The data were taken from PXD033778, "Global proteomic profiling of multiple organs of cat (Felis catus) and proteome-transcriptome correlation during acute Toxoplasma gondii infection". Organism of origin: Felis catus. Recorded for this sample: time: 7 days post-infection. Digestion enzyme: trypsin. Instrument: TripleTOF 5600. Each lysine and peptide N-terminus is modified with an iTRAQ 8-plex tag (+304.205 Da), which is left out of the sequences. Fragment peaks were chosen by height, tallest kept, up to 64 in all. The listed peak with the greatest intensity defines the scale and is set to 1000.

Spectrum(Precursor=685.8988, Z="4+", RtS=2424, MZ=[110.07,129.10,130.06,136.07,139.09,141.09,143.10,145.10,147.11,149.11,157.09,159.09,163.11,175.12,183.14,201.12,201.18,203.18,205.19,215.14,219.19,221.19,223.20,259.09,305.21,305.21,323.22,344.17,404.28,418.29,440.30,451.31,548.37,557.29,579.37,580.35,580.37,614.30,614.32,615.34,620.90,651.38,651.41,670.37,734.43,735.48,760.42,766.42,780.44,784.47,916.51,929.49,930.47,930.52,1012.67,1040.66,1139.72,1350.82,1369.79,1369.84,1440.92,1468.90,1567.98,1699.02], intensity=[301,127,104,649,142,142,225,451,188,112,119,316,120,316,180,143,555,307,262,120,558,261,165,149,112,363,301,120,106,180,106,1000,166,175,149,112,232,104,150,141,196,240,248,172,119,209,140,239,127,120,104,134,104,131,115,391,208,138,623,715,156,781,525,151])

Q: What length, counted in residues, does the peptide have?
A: The peptide has 16 residues.

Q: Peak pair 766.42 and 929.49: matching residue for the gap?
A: Spacing 163.07 -> tyrosine (Y), residue mass 163.06.

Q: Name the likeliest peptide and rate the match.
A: KFGVVTEVVMIYDAEK, 99%

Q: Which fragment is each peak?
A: 136.07 (immonium Y), 451.31 (y1), 580.37 (y2), 620.90 (b6²⁺), 651.41 (y3), 766.42 (y4), 784.47 (b9²⁺), 929.49 (y5), 1040.66 (b4), 1139.72 (b5), 1369.84 (b7), 1440.92 (a8), 1468.90 (b8), 1567.98 (b9), 1699.02 (b10)